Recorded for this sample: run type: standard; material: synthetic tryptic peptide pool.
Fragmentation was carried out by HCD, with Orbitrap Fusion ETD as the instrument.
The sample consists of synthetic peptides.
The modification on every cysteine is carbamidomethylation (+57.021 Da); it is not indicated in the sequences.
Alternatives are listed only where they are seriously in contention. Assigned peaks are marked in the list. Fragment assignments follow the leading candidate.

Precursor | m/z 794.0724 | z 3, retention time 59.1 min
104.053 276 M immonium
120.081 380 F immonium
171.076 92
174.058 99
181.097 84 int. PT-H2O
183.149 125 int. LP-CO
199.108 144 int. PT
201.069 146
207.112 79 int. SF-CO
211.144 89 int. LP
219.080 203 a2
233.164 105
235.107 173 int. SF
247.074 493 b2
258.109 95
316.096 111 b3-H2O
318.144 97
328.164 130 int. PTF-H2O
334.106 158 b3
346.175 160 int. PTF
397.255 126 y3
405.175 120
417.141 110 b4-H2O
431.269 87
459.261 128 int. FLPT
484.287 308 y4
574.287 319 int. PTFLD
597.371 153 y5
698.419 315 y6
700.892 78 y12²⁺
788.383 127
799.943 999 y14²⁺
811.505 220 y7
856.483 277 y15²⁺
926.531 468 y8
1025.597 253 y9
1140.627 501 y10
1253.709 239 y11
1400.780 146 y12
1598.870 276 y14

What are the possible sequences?
MDSTSFLPTFLDVDLTISHIK - secure, 99%

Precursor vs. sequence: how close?
Against the calculated m/z of 794.0750, the error is -3.3 ppm.

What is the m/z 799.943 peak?
At m/z 799.943: y14²⁺, corresponding to the last 14 residues (PTFLDVDLTISHIK), charge 2+.

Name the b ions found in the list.
b2 and b3.

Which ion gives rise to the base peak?
m/z 799.943 is assigned as y14²⁺, that is, the last 14 residues (PTFLDVDLTISHIK), charge 2+.